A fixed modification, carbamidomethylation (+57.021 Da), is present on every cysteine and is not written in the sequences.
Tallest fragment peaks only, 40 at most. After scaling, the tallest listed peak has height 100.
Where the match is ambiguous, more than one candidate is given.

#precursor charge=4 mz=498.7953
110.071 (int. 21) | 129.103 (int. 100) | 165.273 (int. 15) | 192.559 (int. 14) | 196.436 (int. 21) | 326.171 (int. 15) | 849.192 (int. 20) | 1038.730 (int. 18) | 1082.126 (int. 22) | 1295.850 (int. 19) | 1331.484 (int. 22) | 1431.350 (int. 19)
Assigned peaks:
b2++: 129.103
Candidate: KKPNATRPVTPPRGMITK - about even
Observed mass: 1991.152 Da

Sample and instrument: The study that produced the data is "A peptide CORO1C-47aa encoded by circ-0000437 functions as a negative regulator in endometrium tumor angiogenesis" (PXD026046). Organism: Homo sapiens. Cleaved with trypsin. The instrument was LTQ Orbitrap Elite, and the fragmentation method was HCD.